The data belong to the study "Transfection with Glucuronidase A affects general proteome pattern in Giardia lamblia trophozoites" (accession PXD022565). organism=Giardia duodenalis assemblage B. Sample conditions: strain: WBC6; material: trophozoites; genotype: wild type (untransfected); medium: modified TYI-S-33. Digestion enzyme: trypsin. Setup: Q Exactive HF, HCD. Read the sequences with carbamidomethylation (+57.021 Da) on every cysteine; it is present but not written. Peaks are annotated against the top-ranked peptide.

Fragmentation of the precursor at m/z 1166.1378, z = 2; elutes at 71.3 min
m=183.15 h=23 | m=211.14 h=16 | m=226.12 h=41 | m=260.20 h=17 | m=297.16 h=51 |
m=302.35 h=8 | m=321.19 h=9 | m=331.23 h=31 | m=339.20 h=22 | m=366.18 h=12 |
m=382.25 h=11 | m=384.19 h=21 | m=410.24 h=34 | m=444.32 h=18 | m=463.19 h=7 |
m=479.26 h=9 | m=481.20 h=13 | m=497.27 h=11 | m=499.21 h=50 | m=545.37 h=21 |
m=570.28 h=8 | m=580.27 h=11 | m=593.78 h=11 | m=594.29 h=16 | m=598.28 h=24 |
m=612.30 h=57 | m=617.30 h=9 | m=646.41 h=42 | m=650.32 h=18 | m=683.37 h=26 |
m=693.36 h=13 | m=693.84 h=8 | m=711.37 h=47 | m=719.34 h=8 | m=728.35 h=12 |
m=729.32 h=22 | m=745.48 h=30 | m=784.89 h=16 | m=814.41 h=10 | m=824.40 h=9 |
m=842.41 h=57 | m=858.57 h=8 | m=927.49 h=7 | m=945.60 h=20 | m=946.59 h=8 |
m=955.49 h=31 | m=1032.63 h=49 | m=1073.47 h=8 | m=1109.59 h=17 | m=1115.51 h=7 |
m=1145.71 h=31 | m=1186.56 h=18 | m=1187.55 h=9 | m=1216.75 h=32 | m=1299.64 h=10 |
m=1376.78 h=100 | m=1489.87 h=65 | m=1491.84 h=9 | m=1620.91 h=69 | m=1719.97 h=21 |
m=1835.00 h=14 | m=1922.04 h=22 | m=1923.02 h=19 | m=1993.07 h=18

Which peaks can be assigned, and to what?
183.15,a2
211.14,b2
226.12,internal PQ
260.20,y2
297.16,internal PQA
321.19,b3-H2O
331.23,y3
339.20,b3
384.19,internal PQAS
410.24,b4
444.32,y4
479.26,b5-H2O
497.27,b5
499.21,internal PQASD
545.37,y5
594.29,b6-H2O
598.28,internal PQASDV
612.30,b6
646.41,y6
683.37,a7
693.36,b7-H2O
711.37,b7
745.48,y7
814.41,a8
824.40,b8-H2O
842.41,b8
858.57,y8
945.60,y9
955.49,b9
1032.63,y10
1109.59,y21++
1115.51,b10
1145.71,y11
1186.56,b11
1216.75,y12
1299.64,b12
1376.78,y13
1489.87,y14
1620.91,y15
1719.97,y16
1835.00,y17
1922.04,y18
1993.07,y19

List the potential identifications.
1. LPQASDVMICALSSIVTTLALK	0.99

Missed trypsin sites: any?
Zero.

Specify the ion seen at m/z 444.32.
m/z: 444.32 | Ion: y4 | Description: the last 4 residues (LALK), charge 1+